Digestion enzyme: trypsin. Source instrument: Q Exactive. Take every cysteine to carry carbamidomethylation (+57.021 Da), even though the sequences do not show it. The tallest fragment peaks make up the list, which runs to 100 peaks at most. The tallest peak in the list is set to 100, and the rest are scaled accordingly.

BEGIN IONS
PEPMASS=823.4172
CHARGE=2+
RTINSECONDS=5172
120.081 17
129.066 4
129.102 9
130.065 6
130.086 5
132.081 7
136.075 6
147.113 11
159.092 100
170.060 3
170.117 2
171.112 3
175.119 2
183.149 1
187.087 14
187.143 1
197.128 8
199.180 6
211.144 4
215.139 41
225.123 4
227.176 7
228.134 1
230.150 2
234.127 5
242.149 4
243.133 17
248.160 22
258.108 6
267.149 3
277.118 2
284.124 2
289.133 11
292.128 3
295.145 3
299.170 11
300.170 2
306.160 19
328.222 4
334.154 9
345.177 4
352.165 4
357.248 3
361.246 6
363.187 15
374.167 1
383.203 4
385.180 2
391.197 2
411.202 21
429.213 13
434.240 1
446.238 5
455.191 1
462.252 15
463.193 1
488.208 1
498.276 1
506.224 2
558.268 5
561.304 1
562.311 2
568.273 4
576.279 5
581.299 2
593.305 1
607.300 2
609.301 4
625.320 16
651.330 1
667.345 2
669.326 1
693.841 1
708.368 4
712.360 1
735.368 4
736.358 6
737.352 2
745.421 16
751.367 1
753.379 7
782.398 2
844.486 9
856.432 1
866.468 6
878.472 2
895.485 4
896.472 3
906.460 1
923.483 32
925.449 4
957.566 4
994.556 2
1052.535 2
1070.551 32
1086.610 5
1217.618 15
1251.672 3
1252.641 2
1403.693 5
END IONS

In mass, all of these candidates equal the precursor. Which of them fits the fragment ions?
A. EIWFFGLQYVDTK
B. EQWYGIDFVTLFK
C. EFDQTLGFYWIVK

Candidate A. Count the b and y ions that match: 14 for A, 2 for B and 2 for C.

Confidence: 99%
What each peak is:
120.08 → imm F
129.10 → y1-H2O
130.09 → y1-NH3
136.08 → imm Y
147.11 → y1
159.09 → imm W
171.11 → internal-GL
215.14 → a2
225.12 → b2-H2O
230.15 → y2-H2O
242.15 → internal-LQ
243.13 → b2
248.16 → y2
267.15 → internal-FF-CO
292.13 → internal-QY
295.15 → internal-FF
299.17 → internal-GLQ
300.17 → internal-IW
306.16 → internal-WF-CO
334.15 → internal-WF
345.18 → y3-H2O
352.17 → internal-FFG
363.19 → y3
391.20 → internal-QYV
411.20 → b3-H2O
429.21 → b3
446.24 → internal-FGLQ
462.25 → y4
506.22 → internal-QYVD
558.27 → b4-H2O
576.28 → b4
625.32 → y5
693.84 → y11-NH3(2+)
735.37 → y6-H2O
736.36 → y6-NH3
753.38 → y6
866.47 → y7
906.46 → y8-NH3
923.48 → y8
1052.54 → y9-H2O
1070.55 → y9
1217.62 → y10
1403.69 → y11